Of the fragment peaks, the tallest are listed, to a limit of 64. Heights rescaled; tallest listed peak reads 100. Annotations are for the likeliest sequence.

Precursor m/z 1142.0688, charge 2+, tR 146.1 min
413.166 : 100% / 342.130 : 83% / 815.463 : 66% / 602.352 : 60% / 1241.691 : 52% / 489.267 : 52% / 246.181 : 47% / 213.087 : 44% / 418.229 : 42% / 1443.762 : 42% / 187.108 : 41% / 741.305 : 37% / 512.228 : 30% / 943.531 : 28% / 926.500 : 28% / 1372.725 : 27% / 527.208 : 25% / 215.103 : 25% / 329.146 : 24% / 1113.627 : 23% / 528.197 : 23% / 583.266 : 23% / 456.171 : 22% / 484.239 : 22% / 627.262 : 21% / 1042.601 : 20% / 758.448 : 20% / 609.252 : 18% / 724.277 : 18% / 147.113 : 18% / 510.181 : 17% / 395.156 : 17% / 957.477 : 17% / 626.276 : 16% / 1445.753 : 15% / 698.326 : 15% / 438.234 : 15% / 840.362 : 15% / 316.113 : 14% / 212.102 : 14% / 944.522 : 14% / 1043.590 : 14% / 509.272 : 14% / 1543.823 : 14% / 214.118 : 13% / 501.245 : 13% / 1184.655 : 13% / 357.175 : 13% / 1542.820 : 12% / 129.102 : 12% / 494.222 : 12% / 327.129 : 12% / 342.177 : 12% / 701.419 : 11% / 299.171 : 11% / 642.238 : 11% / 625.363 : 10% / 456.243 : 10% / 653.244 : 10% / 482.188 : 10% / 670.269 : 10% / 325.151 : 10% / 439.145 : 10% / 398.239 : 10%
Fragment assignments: y1 +K at 147.113, y2 +V at 246.181, y4 +GD at 418.229, y5 +A at 489.267, y6 +L at 602.352, y7 +V at 701.419, y8 +G at 758.448, y9 +G at 815.463, y12 +AVQ at 1113.627, y13 +A at 1184.655, y14 +G at 1241.691, y15 +M at 1372.725, y16 +A at 1443.762, y17 +V at 1542.820, b2 +DV at 215.103, b3 +N at 329.146, b6 +PDE at 670.269, b7 +A at 741.305, y1-H2O at 129.102, y10-NH3 at 926.500, b6-NH3 at 653.244, b7-NH3 at 724.277, a2 at 187.108, int(NP) at 212.102, int(PD) at 213.087, int(VN) at 214.118, int(AVQ) at 299.171, int(DEA) at 316.113, int(NPD) at 327.129, int(PDE) at 342.130, int(VQGG) at 342.177, int(LAGD) at 357.175, int(PDEA) at 413.166, int(NPDE) at 456.171, y17+i at 1543.823
Ranked matches:
* DVNPDEAVAMGAAVQGGVLAGDVK	99%
PTMs: none; Mass error: +0.8 ppm; Intensity explained: 69%; Source protein: Chaperone protein DnaK (dnaK, B4F2V5); Protein's organism: Proteus mirabilis

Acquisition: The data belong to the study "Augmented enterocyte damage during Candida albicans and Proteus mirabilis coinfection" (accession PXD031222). The study's record names Candida albicans and Proteus mirabilis HI4320. Conditions of this sample: strain: HI4320; medium: KBM cell culture medium; treatment: none (unconditioned medium); time: 5 h. Proteolytic enzyme: trypsin. Analysis was carried out on Q Exactive HF.